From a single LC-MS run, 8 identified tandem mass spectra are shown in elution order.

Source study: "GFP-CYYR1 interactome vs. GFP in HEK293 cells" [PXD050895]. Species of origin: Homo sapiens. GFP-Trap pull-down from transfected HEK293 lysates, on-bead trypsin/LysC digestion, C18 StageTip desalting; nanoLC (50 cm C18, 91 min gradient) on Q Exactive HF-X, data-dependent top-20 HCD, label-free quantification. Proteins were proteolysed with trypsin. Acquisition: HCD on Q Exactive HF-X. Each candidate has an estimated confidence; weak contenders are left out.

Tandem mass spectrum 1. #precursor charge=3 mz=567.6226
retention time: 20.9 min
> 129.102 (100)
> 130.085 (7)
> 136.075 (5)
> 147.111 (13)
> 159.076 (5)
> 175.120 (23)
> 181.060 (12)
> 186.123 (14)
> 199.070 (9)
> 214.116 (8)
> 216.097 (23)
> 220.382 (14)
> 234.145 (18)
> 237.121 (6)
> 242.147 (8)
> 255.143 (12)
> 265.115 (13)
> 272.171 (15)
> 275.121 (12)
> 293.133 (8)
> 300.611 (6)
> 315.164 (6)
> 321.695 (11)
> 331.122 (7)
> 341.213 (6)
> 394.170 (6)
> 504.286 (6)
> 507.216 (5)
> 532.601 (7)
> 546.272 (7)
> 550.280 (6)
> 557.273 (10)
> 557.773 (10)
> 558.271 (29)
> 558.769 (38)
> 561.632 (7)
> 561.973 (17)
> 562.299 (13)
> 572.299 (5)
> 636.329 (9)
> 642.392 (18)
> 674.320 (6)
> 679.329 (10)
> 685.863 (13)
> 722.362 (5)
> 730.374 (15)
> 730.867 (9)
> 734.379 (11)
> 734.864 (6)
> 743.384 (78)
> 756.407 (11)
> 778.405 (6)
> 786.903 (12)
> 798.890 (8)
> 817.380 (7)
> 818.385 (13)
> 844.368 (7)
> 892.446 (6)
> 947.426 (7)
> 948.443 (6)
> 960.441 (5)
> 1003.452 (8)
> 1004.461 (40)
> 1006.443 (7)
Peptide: SQDVQRESEPLREK
Confidence: probable
Matched intensity: 37%
Cleavages seen: 6 of 13
Order taken from the database: S1-Q2, R6-E9, P10-E13
Marked peaks: y1-H2O 129.102, y12^2+ 743.384, b2 216.097, y5 642.392, y1 147.111, y11^2+ 685.863, y12-H2O^2+ 734.379, y5^2+ 321.695, b2-NH3 199.070, y10^2+ 636.329, y13-NH3^2+ 798.890, y1-NH3 130.085, b3 331.122, y12-NH3^2+ 734.864, y9^2+ 572.299

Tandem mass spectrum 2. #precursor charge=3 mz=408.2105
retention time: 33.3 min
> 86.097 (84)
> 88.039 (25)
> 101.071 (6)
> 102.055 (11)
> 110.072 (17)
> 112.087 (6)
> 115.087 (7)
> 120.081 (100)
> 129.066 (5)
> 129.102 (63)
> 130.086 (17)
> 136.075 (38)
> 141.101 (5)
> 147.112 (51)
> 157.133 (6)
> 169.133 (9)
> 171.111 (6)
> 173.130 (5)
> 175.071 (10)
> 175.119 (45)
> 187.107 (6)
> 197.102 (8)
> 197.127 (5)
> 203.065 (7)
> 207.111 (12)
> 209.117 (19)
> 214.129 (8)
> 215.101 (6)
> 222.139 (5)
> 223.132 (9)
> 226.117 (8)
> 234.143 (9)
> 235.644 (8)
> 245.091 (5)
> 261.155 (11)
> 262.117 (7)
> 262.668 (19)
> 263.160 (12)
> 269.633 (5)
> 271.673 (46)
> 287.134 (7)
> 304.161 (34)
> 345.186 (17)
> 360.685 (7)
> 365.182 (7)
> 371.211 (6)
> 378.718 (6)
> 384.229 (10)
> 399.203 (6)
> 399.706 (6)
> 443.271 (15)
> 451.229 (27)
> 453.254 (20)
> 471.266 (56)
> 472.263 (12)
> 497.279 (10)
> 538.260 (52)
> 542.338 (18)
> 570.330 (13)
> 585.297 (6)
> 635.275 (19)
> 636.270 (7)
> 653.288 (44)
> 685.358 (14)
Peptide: GRLGSVDSFER
Confidence: confident
Matched intensity: 58%
Cleavages seen: 8 of 10
Order taken from the database: G1-R2, L3-G4
Marked peaks: F immonium 120.081, L/I immonium 86.097, b5 471.266, y4 538.260, y1 175.119, y5 653.288, y2 304.161, y3 451.229, D immonium 88.039, b5-H2O 453.254, y5-H2O 635.275, a6 542.338, a5 443.271, b7 685.358, b6 570.330, E immonium 102.055, DS-CO internal 175.071, b4 384.229, y3^2+ 226.117, b2 214.129, b2-NH3 197.102, y2-NH3 287.134, DS internal 203.065, R-NH3 immonium 112.087, VD internal 215.101, LG internal 171.111, SV internal 187.107, y4^2+ 269.633

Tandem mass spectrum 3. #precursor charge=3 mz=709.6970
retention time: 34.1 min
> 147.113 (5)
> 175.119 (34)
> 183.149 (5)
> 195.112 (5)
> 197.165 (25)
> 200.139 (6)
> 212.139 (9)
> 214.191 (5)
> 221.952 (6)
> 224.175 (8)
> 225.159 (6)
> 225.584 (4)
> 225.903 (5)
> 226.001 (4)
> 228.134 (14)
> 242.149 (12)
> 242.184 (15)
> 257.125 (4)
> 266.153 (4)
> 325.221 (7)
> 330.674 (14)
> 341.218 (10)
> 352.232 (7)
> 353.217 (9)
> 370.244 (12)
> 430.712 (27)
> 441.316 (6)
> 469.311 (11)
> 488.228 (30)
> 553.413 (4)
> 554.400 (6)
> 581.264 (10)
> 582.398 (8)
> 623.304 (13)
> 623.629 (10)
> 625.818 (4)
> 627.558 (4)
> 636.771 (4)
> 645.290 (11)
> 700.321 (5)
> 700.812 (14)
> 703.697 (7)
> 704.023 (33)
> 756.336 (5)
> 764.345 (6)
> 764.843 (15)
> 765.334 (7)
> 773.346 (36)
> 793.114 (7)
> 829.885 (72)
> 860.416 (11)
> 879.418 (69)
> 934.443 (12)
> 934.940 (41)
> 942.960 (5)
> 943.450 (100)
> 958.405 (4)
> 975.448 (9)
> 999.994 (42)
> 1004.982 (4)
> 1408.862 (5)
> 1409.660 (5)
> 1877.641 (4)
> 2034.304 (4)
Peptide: KIQVLQQQADDAEERAER
Confidence: confident
Matched intensity: 83%
Cleavages seen: 12 of 17
Order taken from the database: A9-D10, A12-E13, R15-E17
Marked peaks: y16^2+ 943.450, y14^2+ 829.885, y15^2+ 879.418, y17^2+ 999.994, y16-NH3^2+ 934.940, y13^2+ 773.346, y1 175.119, parent-NH3^3+ 704.023, y8^2+ 488.228, y7^2+ 430.712, y13-NH3^2+ 764.843, b2 242.184, QV internal 228.134, y5^2+ 330.674, y12-NH3^2+ 700.812, b3 370.244, IQ internal 242.149, y16-H2O^2+ 934.443, y7 860.416, b4 469.311, y11^2+ 645.290, IQV internal 341.218, y10^2+ 581.264, b3-NH3 353.217, y8 975.448, b2-H2O 224.175, b5 582.398, parent-H2O^3+ 703.697, b3-H2O 352.232, a5 554.400, b2-NH3 225.159, y13-H2O^2+ 764.345, QV-CO internal 200.139, a4 441.316, y12-H2O^2+ 700.321, a2 214.191, y4^2+ 266.153, QQ internal 257.125, y8-NH3 958.405, y11-NH3^2+ 636.771, b11-NH3^2+ 625.818

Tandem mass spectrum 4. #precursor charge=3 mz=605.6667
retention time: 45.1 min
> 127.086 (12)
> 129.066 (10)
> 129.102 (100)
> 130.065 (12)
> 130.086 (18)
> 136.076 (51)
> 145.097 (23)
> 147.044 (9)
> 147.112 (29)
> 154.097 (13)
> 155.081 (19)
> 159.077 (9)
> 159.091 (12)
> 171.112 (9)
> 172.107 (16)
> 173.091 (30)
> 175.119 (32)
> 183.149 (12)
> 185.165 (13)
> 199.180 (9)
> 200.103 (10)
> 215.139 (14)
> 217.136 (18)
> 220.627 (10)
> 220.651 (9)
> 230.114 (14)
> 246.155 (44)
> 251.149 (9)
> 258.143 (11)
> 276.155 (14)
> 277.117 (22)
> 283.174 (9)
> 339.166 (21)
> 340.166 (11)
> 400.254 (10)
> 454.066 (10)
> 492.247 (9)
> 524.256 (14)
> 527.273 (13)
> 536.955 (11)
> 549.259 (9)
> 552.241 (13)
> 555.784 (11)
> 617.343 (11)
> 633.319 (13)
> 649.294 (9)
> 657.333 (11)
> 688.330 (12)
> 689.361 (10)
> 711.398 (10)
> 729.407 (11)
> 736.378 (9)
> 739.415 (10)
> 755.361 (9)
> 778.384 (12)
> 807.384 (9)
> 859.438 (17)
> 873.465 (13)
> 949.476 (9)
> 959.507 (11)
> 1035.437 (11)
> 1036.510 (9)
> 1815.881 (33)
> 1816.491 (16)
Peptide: TAVKELSVQNQDLIEK
Confidence: confident
Matched intensity: 34%
Cleavages seen: 8 of 15
Order taken from the database: T1-A2, V3-K4, E5-S7, V8-Q9, N10-Q11
Marked peaks: y1-H2O 129.102, b2 173.091, y1 147.112, a2 145.097, b2-H2O 155.081, y1-NH3 130.086, y7 859.438, y2 276.155, b10-NH3^2+ 527.273, y2-NH3^2+ 130.065, y5 617.343, b7 729.407, y2-H2O 258.143, b12^2+ 657.333, b4 400.254, b7-H2O 711.398

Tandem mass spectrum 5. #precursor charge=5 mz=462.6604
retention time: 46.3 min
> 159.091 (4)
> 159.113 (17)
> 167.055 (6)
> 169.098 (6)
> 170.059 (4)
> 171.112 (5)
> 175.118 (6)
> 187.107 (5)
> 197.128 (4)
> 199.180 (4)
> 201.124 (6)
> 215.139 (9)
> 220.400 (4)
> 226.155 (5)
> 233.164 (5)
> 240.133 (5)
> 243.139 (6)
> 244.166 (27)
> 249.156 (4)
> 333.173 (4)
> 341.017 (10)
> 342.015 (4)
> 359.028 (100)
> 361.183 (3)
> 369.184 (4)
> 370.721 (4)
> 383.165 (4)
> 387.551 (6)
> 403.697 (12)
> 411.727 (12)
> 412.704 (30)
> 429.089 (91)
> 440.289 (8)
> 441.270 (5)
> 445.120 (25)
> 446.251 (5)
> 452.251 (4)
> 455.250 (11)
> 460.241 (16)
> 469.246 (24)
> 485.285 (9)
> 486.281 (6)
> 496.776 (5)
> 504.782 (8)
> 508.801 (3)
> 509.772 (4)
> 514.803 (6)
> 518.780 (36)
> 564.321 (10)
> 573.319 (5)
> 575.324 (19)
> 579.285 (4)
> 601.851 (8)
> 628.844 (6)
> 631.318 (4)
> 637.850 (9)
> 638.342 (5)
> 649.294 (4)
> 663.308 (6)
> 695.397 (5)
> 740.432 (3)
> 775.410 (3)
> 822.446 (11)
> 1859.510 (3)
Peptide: QRDISHSIVLPAAVSSAHPVPK
Confidence: probable
Matched intensity: 33%
Cleavages seen: 9 of 21
Order taken from the database: Q1-H6, P11-A12, A13-V14, S15-H18, P19-V20, P21-K22
Marked peaks: b9^2+ 518.780, b7^2+ 412.704, y2 244.166, b8^2+ 469.246, b10^2+ 575.324, b8-H2O^2+ 460.241, b7-H2O^2+ 403.697, y8^2+ 411.727, y8 822.446, y4 440.289, y12^3+ 387.551, y2-H2O 226.155, PAA internal 240.133, y10^2+ 496.776, y9-H2O^2+ 452.251, b9-H2O^2+ 509.772, b6^2+ 369.184, b3-NH3 383.165

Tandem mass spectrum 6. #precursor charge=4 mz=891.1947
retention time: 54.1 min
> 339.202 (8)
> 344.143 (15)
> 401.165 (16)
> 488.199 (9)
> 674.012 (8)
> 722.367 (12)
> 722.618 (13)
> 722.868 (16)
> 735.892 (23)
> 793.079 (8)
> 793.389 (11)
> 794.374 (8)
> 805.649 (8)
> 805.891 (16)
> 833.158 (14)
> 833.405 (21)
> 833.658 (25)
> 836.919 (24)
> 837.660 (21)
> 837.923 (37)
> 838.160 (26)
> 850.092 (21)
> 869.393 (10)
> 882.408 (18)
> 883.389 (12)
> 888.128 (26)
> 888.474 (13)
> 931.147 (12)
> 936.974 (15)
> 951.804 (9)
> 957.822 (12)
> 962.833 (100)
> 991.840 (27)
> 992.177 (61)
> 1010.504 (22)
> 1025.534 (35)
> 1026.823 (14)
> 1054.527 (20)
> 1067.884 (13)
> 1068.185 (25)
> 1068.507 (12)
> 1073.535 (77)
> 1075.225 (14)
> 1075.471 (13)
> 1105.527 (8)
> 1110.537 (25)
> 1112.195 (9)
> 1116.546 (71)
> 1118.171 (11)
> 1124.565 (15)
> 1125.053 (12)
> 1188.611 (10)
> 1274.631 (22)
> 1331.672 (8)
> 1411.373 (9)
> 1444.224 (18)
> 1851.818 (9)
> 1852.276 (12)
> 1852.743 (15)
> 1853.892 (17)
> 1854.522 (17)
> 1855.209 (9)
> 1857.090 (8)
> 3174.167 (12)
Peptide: DVEGSTSPQIGDKVEFSISDKQRPGQQVATCVR
Confidence: probable
Matched intensity: 53%
Cleavages seen: 14 of 32
Order taken from the database: D1-V2, P8-I10, G11-D12, V14-E15, S17-I18, S19-D20, Q22-R33
Marked peaks: y26^3+ 962.833, y30^3+ 1073.535, y31^3+ 1116.546, y27^3+ M+1 992.177, y28^3+ 1025.534, y27^3+ 991.840, b21^2+ 1110.537, y15^2+ 836.919, y13^2+ 735.892, y23^2+ 1274.631, y18^2+ 1010.504, y23^3+ 850.092, y31^4+ 837.660, y29^3+ 1054.527, b4 401.165, b3 344.143, y20^2+ 1124.565, y17^2+ 936.974, b9-H2O 883.389, y21^2+ 1188.611, b5 488.199, PQI internal 339.202, y18^3+ 674.012

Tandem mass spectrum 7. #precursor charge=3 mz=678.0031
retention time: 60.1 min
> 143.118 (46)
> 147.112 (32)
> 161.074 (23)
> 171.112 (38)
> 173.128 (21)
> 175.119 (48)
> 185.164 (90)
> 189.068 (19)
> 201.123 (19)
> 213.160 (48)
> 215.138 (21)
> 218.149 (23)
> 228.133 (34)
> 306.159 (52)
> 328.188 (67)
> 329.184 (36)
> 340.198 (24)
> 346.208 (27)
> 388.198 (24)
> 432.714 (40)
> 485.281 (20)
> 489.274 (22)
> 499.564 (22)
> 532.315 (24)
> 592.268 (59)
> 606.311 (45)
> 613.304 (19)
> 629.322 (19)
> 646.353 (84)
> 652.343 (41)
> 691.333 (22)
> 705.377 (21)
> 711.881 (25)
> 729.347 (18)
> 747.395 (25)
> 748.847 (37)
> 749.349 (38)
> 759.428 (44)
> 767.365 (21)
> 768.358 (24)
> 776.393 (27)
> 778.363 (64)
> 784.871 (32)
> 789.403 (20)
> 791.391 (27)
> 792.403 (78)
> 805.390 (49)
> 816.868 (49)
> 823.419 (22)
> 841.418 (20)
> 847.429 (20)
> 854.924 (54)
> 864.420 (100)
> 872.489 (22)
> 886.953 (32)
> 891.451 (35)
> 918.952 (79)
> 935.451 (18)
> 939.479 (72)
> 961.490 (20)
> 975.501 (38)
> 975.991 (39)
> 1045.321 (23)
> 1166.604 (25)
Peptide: VAVQAIAADEEAPDYGSGIR
Confidence: probable
Matched intensity: 18%
Cleavages seen: 7 of 19
Order taken from the database: V1-A2, V3-E11, G16-I19
Marked peaks: y8 864.420, y1 175.119, a2 143.118, y6 652.343, y8^2+ 432.714, b2 171.112, y7-H2O 749.349, y5 489.274, y7 767.365, y9 935.451

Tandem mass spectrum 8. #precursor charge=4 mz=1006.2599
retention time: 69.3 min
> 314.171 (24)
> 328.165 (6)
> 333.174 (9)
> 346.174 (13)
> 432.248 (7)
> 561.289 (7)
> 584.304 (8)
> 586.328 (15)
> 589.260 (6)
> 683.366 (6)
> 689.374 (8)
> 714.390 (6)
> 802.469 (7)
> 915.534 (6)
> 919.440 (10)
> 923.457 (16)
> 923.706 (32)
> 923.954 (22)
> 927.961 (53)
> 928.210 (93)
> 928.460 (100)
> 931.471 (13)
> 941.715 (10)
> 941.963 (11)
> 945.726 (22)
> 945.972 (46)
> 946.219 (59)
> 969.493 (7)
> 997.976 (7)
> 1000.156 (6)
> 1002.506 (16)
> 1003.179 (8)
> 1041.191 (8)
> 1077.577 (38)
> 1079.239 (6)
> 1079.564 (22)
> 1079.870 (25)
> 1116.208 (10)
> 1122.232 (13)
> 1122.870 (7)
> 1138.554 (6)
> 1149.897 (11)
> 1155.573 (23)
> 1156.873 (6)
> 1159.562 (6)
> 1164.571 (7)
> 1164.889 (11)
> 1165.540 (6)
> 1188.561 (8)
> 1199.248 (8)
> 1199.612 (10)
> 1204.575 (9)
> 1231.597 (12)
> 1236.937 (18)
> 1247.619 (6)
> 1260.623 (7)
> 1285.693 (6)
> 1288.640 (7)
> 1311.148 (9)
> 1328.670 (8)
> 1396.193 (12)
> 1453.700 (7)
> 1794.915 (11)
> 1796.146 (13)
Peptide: LEAPFTQDDTLGLENSHPVWTQKENQQLIKEVDAK
Confidence: probable
Matched intensity: 47%
Cleavages seen: 16 of 34
Order taken from the database: L1-E2, T6-D9, T10-L11, G12-L13, E14-H17, P18-E24, D33-K35
Marked peaks: y32^4+ M+2 928.460, y32^4+ M+1 928.210, y32^4+ 927.961, y18^2+ 1077.577, b3 314.171, y30^3+ 1155.573, y32^3+ 1236.937, y26^3+ 1002.506, y10^2+ 586.328, y24^2+ 1396.193, b11 1231.597, y31^3+ 1204.575, y3 333.174, y22^2+ 1311.148, y6 689.374, y5 561.289, y7 802.469, y33^3+ 1260.623, y4 432.248, y11 1285.693, y8 915.534